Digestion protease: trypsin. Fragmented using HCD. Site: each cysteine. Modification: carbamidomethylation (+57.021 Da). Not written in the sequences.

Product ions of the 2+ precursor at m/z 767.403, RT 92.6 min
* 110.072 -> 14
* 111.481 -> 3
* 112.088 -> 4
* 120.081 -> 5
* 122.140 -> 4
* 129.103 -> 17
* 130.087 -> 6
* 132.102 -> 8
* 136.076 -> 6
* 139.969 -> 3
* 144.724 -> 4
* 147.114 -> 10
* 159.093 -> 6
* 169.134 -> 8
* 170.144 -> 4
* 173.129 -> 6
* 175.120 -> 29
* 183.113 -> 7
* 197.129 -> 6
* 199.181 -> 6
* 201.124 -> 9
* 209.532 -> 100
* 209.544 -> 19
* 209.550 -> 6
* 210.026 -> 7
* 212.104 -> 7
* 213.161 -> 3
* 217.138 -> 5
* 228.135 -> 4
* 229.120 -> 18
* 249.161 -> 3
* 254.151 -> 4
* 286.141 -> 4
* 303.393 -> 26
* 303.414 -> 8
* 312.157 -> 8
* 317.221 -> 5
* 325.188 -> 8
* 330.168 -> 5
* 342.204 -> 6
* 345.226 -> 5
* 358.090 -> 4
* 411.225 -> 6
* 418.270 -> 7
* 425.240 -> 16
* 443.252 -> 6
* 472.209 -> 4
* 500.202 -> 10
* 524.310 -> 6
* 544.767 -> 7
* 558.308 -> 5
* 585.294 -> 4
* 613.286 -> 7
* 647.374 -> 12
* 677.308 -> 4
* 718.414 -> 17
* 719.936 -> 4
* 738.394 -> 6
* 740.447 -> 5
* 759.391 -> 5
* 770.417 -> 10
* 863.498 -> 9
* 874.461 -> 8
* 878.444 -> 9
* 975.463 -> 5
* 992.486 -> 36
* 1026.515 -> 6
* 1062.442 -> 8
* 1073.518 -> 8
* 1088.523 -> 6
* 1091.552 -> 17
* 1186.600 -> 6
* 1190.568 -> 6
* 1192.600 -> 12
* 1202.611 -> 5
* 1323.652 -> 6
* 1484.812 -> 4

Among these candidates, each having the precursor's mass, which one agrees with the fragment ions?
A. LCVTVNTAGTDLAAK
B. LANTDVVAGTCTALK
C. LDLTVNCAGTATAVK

C = LDLTVNCAGTATAVK.

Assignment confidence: 99%
Peaks accounted for: 129.103 [y1-H2O], 130.087 [y1-NH3], 147.114 [y1], 201.124 [a2], 229.120 [b2], 312.157 [DLT-H2O internal], 317.221 [y3], 330.168 [DLT internal], 342.204 [b3], 418.270 [y4], 425.240 [b4-H2O], 443.252 [b4], 524.310 [b5-H2O], 647.374 [y7], 718.414 [y8], 878.444 [y9], 975.463 [y10-NH3], 992.486 [y10], 1091.552 [y11], 1192.600 [y12]